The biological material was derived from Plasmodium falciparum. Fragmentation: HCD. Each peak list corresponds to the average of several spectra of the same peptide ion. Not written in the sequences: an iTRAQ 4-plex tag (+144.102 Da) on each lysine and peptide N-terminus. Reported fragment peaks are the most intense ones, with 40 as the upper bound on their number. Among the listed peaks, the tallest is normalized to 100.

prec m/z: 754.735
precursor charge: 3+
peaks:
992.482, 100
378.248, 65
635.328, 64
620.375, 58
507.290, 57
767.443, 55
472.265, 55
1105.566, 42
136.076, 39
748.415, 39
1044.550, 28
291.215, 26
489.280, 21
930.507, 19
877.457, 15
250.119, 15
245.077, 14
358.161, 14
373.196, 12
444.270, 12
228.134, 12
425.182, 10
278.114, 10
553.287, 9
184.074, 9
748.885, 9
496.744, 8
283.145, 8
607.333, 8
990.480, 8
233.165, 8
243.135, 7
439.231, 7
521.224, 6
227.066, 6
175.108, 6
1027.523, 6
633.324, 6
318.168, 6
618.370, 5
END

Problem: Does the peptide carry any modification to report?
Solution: No.

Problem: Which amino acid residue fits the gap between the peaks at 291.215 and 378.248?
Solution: The gap is 87.033, which matches serine (S), residue mass 87.032.

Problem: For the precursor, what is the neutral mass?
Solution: 2261.183 Da [(m/z − 1.00728) × 3].

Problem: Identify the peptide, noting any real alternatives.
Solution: NNVYIEDLINYFIESK - almost certain

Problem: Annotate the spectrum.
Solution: 992.482 b7, 378.248 y2, 635.328 b4, 620.375 y4, 507.290 y3, 767.443 y5, 472.265 b3, 1105.566 b8, 136.076 imm Y, 748.415 b5, 1044.550 y7, 291.215 y1, 489.280 y3-18, 930.507 y6, 877.457 b6, 250.119 internal NY-28, 245.077 internal ED, 358.161 internal IED, 373.196 b2, 444.270 a3, 228.134 internal IN, 425.182 internal NYF, 278.114 internal NY, 607.333 a4, 243.135 internal IE, 521.224 internal YIED, 227.066 internal ED-18, 1027.523 y7-17

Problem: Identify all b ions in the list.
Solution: b2, b3, b4, b5, b6, b7 and b8.